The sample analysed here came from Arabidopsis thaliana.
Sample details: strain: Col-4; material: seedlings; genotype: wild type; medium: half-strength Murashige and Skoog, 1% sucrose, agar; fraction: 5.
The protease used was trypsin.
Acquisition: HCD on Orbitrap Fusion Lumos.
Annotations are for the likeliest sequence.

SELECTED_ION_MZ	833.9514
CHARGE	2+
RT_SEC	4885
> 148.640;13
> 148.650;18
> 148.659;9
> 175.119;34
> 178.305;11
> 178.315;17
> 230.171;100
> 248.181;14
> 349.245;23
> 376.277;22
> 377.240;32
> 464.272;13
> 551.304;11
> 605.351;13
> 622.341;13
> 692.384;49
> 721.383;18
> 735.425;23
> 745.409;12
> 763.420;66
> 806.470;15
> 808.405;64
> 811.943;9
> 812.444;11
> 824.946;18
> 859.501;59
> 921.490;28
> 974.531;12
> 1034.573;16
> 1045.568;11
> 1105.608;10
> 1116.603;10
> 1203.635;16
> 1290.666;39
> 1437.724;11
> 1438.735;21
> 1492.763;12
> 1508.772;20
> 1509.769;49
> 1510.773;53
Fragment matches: y1 = 175.119 | y9 = 859.501 | y10 = 974.531 | y11 = 1045.568 | y12 = 1116.603 | y13 = 1203.635 | y14 = 1290.666 | b1 = 377.240 | b2 = 464.272 | b3 = 551.304 | b4 = 622.341 | b6 = 808.405 | b7 = 921.490 | b8 = 1034.573 | b9 = 1105.608 | a1 = 349.245 | parent-18(2+) = 824.946 | whole tag = 230.171
Call: (tmt)-FSSAADILAGTSAAR (prob. 0.99)
Mods: a TMT 6/10/11-plex tag on the N-terminus | Precursor error: -0.4 ppm | Intensity explained: 51% | Backbone bonds with an ion: 10 of 14 | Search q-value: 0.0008 | Order not shown by the fragments: G10-A14